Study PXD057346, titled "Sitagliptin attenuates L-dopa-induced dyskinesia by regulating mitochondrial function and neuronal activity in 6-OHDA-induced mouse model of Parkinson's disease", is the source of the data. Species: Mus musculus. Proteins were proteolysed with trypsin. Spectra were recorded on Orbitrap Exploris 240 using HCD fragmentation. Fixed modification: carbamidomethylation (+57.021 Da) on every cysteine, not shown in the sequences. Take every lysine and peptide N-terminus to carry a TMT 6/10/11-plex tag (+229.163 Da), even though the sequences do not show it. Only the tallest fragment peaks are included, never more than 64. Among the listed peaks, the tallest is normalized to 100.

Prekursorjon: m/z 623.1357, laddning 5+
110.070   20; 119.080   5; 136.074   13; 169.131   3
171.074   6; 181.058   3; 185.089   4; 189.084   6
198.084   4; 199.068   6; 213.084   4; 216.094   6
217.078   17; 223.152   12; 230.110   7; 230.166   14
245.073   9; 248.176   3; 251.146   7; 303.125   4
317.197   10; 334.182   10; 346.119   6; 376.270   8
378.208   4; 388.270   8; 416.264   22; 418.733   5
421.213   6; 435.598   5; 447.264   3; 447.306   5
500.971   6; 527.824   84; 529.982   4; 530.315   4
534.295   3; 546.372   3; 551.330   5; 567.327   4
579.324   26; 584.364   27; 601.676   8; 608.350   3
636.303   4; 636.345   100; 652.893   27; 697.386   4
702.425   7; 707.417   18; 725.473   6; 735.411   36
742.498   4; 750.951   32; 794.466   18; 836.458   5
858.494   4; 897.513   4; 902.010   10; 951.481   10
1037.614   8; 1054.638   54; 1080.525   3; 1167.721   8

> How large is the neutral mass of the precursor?
3110.642 Da, where the mass equals 5 times (m/z − 1.00728).

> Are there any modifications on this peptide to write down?
Modifications to report: none.

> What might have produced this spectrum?
SVYGVTDETQSQSPVHIPSQPIRK
Reliability: 99%

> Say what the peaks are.
110.070 (Imm-H), 136.074 (Imm-Y), 185.089 (internal-SP), 189.084 (internal-TD-CO), 198.084 (internal-QS-H2O), 199.068 (internal-TD-H2O), 216.094 (internal-QS), 217.078 (internal-TD), 223.152 (internal-HI-CO), 230.110 (internal-TQ), 230.166 (whole tag), 245.073 (internal-DE), 251.146 (internal-HI), 303.125 (internal-SQS), 317.197 (b1+), 334.182 (internal-PVH), 346.119 (internal-TDE), 376.270 (y1+), 388.270 (a2+), 416.264 (b2+), 421.213 (internal-SPVH), 435.598 (y9+++), 447.264 (internal-PVHI), 500.971 (y11+++), 527.824 (y7++), 529.982 (y12+++), 530.315 (y12+++ iso1), 551.330 (a3+), 579.324 (b3+), 584.364 (y8++), 601.676 (y14+++), 608.350 (a4+), 636.345 (b4+), 652.893 (y9++), 702.425 (y10++), 707.417 (a5+), 725.473 (y4-NH3+), 735.411 (b5+), 742.498 (y4+), 750.951 (y11++), 794.466 (y12++), 836.458 (b6+), 858.494 (y13++), 902.010 (y14++), 951.481 (b7+), 1037.614 (y7-NH3+), 1054.638 (y7+), 1080.525 (b8+), 1167.721 (y8+)